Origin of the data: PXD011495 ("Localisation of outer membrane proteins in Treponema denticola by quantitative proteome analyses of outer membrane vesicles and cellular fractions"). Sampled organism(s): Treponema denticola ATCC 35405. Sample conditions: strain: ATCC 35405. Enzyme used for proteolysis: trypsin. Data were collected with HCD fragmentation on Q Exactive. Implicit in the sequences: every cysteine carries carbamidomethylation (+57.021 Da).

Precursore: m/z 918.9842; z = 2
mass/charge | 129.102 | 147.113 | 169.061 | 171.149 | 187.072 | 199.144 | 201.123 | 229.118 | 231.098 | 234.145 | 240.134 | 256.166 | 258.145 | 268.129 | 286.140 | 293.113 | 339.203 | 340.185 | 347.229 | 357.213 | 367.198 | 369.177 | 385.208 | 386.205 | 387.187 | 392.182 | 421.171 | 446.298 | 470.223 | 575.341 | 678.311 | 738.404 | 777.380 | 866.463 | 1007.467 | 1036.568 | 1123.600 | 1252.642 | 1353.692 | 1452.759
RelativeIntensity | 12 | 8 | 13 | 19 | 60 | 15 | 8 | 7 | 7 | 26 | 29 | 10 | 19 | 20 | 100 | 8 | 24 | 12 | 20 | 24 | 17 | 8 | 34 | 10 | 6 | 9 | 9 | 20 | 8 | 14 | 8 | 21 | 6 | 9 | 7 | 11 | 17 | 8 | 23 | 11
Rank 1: EGVVVTESGLQYEVLSK - secure
Chemical formula: C81H133N19O29
Calculated mass: 1835.9517 Da
Intensity explained: 86%
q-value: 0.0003
Source protein: Peptidyl-prolyl cis-trans isomerase (TDE_2287, Q73KD1)
Residues: 130-146
Protein's organism: Treponema denticola
Neutral mass: 1835.954 Da
Order not shown by the fragments: E1-G2, G9-L10
Fragment ions:
- 129.10: y1-H2O
- 147.11: y1
- 169.06: b2-H2O
- 171.15: int. VV-CO
- 187.07: b2
- 199.14: int. VV
- 201.12: int. VT
- 229.12: int. EV
- 231.10: int. TE
- 234.15: y2
- 256.17: int. GVV
- 258.15: a3
- 268.13: b3-H2O
- 286.14: b3
- 293.11: int. YE
- 347.23: y3
- 357.21: a4
- 367.20: b4-H2O
- 385.21: b4
- 386.21: int. SGLQ
- 387.19: int. ESGL
- 392.18: int. YEV
- 421.17: int. QYE
- 446.30: y4
- 575.34: y5
- 738.40: y6
- 866.46: y7
- 1036.57: y9
- 1123.60: y10
- 1252.64: y11
- 1353.69: y12
- 1452.76: y13